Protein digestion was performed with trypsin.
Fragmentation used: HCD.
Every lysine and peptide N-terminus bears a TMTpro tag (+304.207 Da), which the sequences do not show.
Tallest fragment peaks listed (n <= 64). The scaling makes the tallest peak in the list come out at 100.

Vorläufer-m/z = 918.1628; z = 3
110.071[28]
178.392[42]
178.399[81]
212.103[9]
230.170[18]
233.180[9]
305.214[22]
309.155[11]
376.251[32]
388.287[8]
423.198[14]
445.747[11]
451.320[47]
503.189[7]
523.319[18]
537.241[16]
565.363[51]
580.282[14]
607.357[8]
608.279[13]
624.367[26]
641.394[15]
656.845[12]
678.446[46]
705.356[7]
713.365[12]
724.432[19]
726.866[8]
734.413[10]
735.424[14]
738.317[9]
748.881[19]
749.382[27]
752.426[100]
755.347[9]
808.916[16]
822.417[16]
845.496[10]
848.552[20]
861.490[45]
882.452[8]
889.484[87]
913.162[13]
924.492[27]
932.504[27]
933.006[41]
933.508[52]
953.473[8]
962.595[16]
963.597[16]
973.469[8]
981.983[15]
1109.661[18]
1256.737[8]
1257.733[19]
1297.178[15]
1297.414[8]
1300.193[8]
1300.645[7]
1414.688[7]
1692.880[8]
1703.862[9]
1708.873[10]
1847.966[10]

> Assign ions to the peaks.
y1 +K at 451.320, y2 +N at 565.363, y3 +L at 678.446, y5 +GL at 848.552, y6 +N at 962.595, y7 +F at 1109.661, y8 +F at 1256.737, y14++ at 932.504, b1 +A at 376.251, b2 +F at 523.319, b3 +T at 624.367, b4 +Q at 752.426, b5 +H at 889.484, b10++ at 713.365, b11++ +A at 748.881, b12++ +F at 822.417, b4-H2O at 734.413, a4 at 724.432, a5 at 861.490, int PN at 212.103, int PPN at 309.155, int PPNN at 423.198, int PPNNN at 537.241, int PPNNNA at 608.279, imm(H) at 110.071, cleaved tag at 305.214, b11++ M+1 at 749.382, y14++ M+1 at 933.006, y14++ M+2 at 933.508, y6 M+1 at 963.597

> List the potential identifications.
AFTQHPPNNNAFFNGLLNK
Est. probability: 99%

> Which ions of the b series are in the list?
b1, b2, b3, b4, b5, b10, b11 and b12.